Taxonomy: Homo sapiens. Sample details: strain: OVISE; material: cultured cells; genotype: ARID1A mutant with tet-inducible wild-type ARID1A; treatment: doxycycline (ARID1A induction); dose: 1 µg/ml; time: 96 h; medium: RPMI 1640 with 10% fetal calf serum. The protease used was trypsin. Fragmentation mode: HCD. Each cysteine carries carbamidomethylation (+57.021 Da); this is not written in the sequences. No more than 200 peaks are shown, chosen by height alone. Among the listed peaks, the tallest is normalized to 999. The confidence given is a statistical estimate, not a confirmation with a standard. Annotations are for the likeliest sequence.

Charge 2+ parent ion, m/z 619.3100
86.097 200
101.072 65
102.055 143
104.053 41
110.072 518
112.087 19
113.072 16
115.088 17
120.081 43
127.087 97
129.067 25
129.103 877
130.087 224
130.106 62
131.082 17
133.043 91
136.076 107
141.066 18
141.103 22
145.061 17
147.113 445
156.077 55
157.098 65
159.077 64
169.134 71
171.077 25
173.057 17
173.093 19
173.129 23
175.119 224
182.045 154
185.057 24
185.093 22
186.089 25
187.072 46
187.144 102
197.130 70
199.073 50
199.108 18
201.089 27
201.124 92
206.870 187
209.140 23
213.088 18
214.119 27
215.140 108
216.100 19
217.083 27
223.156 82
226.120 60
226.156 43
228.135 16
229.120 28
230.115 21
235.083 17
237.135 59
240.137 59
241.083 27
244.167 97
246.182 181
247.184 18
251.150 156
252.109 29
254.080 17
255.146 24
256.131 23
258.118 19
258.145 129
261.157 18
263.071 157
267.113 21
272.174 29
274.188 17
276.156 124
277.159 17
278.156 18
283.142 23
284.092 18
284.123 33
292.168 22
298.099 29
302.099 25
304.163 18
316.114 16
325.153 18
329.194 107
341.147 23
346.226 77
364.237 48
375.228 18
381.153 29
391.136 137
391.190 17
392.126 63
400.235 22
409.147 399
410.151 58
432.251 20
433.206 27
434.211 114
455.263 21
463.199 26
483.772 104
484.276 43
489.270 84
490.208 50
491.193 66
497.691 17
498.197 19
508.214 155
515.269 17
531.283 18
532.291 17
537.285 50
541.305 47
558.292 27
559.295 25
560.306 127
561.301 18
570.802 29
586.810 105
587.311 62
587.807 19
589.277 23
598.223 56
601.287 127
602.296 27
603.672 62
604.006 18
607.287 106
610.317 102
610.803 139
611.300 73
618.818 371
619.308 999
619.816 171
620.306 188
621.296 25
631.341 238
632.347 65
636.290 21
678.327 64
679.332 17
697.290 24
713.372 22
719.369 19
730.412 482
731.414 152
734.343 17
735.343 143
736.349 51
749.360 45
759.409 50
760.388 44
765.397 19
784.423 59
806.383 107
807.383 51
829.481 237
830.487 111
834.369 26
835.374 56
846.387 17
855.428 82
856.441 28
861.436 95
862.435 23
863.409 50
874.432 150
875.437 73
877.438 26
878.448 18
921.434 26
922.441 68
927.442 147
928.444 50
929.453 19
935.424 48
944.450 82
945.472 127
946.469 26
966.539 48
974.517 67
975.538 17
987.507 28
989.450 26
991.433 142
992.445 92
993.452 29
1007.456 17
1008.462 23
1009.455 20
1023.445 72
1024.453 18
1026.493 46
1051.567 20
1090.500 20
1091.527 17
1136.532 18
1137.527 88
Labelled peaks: 129.10 is y1-H2O; 110.07 is imm. H; 730.41 is y8; 147.11 is y1; 409.15 is b3; 631.34 is y7; 829.48 is y9; 130.09 is y1-NH3; 508.21 is b4; 731.41 is y8+i; 102.06 is imm. E; 610.80 is precursor-NH3^2; 391.14 is b3-H2O; 258.15 is y2-H2O; 560.31 is y6; 276.16 is y2; 830.49 is y9+i; 806.38 is b8; 607.29 is b5; 483.77 is y10^2; 610.32 is precursor-H2O^2; 489.27 is y5; 944.45 is b10-H2O; 611.30 is precursor-NH3^2+i; 491.19 is b4-NH3; 632.35 is y7+i; 678.33 is b6; 392.13 is b3-NH3; 130.11 is y1-H2O+i; 410.15 is b3+i; 807.38 is b8+i; 490.21 is b4-H2O; 863.41 is b9; 966.54 is y10; 749.36 is b7; 484.28 is y10^2+i; 381.15 is a3; 214.12 is internal-GGV; 186.09 is internal-AGG; 589.28 is b5-H2O; 432.25 is y4; 375.23 is y3; 254.08 is b2-H2O; 846.39 is b9-NH3; 277.16 is y2+i; 1091.53 is b11; 679.33 is b6+i
Suggested sequence: [Acetyl]-DNHVVAAGGVEK, probability 0.99
Calculated mass: 1236.6099 Da
Matched intensity: 41%
Bond coverage: 10 of 11